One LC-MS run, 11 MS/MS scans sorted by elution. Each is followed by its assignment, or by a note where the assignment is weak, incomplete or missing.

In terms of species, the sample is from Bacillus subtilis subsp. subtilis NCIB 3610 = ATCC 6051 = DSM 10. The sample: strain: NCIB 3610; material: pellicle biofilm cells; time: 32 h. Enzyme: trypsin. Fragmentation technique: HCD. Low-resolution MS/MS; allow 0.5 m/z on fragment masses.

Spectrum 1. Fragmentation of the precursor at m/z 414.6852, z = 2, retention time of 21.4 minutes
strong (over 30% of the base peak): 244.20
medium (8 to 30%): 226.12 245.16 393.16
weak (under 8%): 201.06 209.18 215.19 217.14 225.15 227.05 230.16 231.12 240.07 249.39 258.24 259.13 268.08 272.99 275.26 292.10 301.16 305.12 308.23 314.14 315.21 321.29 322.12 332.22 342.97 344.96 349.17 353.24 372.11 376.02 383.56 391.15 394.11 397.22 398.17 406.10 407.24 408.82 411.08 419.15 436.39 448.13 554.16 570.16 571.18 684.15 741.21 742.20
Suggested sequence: no peptide assigned

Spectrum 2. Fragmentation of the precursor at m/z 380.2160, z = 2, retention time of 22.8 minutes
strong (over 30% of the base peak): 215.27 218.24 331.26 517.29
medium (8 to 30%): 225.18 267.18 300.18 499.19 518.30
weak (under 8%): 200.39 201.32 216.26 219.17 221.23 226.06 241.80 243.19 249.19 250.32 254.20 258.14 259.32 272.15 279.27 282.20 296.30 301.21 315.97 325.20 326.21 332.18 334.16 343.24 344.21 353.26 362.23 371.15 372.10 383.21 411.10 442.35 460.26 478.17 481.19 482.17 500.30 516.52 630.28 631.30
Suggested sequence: EIGELAK
Reliability: 85%
Other candidates: other - 15%
Matched intensity: 70%
From protein: Dihydrolipoyllysine-residue succinyltransferase component of 2-oxoglutarate dehydrogenase complex (odhB, P16263)
Residues whose order the peaks leave open: E1-I2, A6-K7
Assigned peaks: a2 (215.27), y2 (218.24), b2-H2O (225.18), b2 (243.19), a3 (272.15), b3-H2O (282.20), b3 (300.18), y3 (331.26), y4-H2O (442.35), y4 (460.26), y5 (517.29), y5 M+1 (518.30)

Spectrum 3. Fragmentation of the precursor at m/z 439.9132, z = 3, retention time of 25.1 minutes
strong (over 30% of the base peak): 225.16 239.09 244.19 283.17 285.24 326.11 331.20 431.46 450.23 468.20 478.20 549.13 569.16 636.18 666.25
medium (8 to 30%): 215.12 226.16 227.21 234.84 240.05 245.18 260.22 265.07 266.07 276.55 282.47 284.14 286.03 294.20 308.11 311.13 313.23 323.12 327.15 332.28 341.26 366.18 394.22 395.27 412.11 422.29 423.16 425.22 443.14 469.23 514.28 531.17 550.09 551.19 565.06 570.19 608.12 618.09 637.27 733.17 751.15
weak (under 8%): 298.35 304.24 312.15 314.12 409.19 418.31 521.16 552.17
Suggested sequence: unknown

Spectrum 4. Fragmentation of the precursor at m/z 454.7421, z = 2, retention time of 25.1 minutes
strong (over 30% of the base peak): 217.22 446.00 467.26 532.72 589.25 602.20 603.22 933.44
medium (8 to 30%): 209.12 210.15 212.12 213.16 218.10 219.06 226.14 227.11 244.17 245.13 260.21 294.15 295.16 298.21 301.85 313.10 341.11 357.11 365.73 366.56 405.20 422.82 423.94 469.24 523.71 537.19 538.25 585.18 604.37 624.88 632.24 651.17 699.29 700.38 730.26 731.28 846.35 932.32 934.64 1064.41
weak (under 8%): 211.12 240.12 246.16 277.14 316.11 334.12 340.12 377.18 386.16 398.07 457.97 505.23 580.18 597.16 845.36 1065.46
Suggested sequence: no reliable match

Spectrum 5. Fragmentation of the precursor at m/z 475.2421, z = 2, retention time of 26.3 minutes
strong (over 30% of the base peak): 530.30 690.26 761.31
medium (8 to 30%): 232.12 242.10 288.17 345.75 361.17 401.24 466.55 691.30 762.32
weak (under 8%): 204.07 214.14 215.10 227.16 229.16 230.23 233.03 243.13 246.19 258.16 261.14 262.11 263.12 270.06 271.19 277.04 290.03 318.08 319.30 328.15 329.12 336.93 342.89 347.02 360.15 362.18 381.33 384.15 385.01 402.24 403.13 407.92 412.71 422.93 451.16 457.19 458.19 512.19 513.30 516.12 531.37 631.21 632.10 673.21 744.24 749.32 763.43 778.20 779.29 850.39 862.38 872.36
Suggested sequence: STAC[Carbamidomethyl]ELIR
Reliability: 98%
Matched intensity: 67%
From protein: N-acetyl-alpha-D-glucosaminyl L-malate synthase (bshA, P42982)
Residues whose order the peaks leave open: I7-R8
Assigned peaks: a3 (232.12), b3-H2O (242.10), y2-NH3 (271.19), y2 (288.17), y5++ (345.75), y3 (401.24), y4-H2O (512.19), y4 (530.30), y4 M+1 (531.37), y5 (690.26), y5 M+1 (691.30), y6 (761.31), y6 M+1 (762.32), y7 (862.38)

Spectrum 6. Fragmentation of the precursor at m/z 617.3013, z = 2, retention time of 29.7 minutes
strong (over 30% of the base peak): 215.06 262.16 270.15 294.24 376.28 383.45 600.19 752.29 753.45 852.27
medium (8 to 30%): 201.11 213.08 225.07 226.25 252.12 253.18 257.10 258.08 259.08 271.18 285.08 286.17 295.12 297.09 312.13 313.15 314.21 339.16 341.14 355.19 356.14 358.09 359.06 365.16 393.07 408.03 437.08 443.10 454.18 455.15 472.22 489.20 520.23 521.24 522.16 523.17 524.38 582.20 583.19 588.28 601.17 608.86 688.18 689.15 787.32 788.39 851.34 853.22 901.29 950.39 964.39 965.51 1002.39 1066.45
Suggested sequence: no reliable match

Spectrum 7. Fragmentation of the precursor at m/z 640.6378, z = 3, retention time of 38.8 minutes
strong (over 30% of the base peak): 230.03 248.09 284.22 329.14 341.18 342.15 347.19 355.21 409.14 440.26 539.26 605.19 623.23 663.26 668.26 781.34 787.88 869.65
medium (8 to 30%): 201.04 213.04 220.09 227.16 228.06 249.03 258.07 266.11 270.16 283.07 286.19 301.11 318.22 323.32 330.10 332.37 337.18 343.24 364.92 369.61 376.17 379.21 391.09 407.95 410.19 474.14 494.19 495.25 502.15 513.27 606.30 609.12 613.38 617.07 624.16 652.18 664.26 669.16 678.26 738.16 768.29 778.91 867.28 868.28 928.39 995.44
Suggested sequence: HGTLPVYEDNMPTFNGK
Reliability: 30%
Other candidates: other - 70%
Assigned peaks: y3-NH3 (301.11), y3 (318.22), b4-H2O (391.09), b4 (409.14), b8-H2O++ (440.26), b6 (605.19), b6 M+1 (606.30), y6 (663.26), y6 M+1 (664.26), b7 (768.29)

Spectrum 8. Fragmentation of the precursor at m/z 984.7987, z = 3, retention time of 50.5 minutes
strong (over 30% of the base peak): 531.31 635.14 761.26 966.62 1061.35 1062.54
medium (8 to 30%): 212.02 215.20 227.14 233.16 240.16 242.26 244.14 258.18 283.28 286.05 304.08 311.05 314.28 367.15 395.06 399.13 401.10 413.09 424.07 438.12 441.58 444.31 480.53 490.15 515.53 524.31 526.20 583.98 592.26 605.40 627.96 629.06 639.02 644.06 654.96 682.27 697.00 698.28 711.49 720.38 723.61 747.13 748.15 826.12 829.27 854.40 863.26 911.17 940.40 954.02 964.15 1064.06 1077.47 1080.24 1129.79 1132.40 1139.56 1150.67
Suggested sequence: no confident match

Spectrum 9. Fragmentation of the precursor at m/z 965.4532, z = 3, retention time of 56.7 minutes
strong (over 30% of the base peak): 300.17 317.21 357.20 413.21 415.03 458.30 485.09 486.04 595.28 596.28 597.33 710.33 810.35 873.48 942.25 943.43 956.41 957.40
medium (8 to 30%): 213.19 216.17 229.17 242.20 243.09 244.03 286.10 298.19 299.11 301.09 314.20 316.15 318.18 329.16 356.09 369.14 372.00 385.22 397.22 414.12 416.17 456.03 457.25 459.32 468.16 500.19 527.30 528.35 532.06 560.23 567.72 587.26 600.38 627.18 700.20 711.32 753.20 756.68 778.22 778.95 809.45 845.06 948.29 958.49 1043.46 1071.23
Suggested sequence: unidentified

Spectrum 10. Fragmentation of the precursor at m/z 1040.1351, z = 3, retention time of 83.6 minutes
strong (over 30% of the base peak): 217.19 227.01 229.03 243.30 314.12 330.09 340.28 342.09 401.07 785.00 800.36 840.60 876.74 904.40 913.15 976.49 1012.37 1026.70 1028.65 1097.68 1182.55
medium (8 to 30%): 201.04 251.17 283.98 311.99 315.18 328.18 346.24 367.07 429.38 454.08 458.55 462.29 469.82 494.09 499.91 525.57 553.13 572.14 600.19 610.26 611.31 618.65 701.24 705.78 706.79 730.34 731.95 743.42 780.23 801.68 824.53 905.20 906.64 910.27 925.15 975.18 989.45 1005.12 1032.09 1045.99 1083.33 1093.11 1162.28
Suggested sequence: not identified

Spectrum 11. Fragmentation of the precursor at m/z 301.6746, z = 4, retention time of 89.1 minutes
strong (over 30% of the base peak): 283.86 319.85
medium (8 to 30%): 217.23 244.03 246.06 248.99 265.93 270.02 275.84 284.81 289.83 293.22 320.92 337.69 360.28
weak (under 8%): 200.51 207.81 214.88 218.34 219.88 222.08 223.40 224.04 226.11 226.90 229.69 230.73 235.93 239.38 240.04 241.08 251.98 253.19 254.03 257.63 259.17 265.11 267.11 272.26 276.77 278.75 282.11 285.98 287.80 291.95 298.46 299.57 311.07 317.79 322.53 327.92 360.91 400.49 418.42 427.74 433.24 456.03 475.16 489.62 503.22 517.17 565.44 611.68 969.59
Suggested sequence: no confident match